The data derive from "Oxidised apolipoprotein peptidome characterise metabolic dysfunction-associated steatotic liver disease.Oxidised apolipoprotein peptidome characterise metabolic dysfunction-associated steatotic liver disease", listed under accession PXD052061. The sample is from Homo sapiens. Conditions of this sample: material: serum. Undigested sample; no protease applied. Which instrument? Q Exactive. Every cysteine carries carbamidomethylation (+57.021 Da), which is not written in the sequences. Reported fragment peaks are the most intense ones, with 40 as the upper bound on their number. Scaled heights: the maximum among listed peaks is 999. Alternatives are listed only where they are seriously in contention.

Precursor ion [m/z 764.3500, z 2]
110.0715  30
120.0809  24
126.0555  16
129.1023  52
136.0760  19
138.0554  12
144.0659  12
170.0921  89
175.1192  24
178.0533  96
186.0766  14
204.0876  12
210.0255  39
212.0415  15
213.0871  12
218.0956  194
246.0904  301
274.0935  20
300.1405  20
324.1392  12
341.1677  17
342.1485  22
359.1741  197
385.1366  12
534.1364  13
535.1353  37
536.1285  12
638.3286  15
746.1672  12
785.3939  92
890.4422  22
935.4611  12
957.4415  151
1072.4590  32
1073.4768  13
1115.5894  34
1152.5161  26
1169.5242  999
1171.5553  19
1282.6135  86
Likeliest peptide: NMIPDGDFNSYVR (confidence 99%)
Modified residues: none | Monoisotopic mass: 1526.6824 Da | Precursor error: +2.0 ppm | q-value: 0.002
Annotated peaks:
mz,ion
120.0809,immonium F
136.0760,immonium Y
175.1192,y1
213.0871,internal PD
218.0956,a2
246.0904,b2
341.1677,b3-H2O
342.1485,b3-NH3
359.1741,b3
385.1366,internal PDGD
638.3286,y5
785.3939,y6
957.4415,y8
1072.4590,y9
1169.5242,y10
1282.6135,y11